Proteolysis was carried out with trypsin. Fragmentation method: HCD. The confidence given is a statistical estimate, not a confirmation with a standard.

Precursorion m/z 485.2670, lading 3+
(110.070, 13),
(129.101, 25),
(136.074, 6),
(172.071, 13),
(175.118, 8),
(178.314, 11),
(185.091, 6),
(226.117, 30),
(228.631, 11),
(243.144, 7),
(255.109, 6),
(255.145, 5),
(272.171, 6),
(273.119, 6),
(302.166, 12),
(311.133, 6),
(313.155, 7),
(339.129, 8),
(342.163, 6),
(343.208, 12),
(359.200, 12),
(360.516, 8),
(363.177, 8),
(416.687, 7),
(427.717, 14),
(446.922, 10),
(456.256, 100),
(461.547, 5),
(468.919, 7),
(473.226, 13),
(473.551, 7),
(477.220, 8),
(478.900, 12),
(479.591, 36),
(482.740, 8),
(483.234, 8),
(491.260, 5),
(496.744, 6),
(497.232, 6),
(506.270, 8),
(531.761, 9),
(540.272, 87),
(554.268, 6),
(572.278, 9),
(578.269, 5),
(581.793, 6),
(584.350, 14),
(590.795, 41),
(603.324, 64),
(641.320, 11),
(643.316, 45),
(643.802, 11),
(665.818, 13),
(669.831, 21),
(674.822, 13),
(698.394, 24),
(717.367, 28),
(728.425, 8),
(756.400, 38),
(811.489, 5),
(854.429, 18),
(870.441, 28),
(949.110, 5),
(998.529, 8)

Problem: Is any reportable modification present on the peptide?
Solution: No, there is none to report.

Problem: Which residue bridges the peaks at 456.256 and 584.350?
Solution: The gap is 128.094, which matches lysine (K), residue mass 128.095.

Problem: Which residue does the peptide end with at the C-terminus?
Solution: Arginine, R.

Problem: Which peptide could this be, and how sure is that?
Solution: DRGAATALNKPPSR [98%]

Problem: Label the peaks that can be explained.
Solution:
ion	m/z
y1	175.118
y4++	228.631
b2-NH3	255.109
b7-H2O++	313.155
y3	359.200
y13+++	446.922
y4	456.256
prec-NH3+++	479.591
b10-NH3++	491.260
b6-H2O	554.268
b6	572.278
y5	584.350
b7	643.316
y6	698.394
b8	756.400
b9	870.441
b10	998.529
Apparently also in the isolation window: NGTTPQHNPYAPR [z=3] - b2 172.071, y2 272.171, b3 273.119, y3 343.208, y4 506.270, y5 603.324, y6 717.367, y7 854.429